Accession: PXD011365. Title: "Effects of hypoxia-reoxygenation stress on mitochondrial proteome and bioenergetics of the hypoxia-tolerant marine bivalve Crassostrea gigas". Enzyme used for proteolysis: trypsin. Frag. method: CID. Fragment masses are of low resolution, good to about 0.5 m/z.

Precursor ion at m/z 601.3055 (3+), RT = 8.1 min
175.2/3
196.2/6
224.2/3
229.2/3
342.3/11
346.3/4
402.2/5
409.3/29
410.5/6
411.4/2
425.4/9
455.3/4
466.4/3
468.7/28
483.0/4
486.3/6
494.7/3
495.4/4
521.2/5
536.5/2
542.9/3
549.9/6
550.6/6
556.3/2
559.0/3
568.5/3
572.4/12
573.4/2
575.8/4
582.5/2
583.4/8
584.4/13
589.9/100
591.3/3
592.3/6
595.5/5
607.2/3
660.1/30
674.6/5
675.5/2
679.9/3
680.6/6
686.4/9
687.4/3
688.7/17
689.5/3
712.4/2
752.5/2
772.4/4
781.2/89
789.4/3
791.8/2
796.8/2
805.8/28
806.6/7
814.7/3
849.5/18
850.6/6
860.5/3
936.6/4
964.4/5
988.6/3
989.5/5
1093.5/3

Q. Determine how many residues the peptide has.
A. 15 residues long.

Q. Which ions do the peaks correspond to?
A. 175.2 = y1, 409.3 = y3, 410.5 = y3+i, 425.4 = y6(2+), 466.4 = b5-H2O, 468.7 = b9-H2O(2+) or b9-NH3(2+), 572.4 = y4, 573.4 = y4+i, 660.1 = y10(2+), 686.4 = y5, 687.4 = y5+i, 688.7 = b12-H2O(2+), 752.5 = y12(2+), 781.2 = y13(2+), 805.8 = b14-H2O(2+) or b14-NH3(2+), 814.7 = b14(2+), 849.5 = y6, 850.6 = y6+i, 964.4 = y7, 1093.5 = y8

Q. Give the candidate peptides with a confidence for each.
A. QIGGKPKEDYNYPHR
ID confidence: 0.99